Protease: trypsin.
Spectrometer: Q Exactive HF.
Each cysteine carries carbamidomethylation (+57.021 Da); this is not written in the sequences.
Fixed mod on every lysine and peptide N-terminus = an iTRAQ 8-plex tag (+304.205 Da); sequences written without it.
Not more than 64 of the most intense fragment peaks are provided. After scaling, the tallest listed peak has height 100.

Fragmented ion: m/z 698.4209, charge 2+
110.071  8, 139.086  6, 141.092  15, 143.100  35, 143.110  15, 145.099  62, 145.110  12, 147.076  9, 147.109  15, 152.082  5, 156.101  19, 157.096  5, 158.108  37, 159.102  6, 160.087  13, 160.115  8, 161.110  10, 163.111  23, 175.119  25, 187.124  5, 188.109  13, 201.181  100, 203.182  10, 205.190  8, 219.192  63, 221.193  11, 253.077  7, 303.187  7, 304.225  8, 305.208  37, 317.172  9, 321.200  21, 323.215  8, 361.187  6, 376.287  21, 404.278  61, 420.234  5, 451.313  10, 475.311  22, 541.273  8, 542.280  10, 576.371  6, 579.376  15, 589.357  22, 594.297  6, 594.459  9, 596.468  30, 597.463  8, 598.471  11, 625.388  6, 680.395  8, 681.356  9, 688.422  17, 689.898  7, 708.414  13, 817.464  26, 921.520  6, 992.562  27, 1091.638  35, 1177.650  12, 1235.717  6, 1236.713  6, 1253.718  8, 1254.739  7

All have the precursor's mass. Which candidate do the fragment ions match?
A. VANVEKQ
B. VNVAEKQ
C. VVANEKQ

Pick A, VANVEKQ. Tally of matched b and y ions: 11 for A, 8 for B and 8 for C.

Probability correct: 98%
Marked peaks: 147.076 (y1), 579.376 (y2), 708.414 (y3), 921.520 (y5), 992.562 (y6), 404.278 (b1), 475.311 (b2), 589.357 (b3), 688.422 (b4), 817.464 (b5), 625.388 (b6²⁺), 376.287 (a1), 689.898 (precursor-NH3²⁺), 305.208 (tag ion)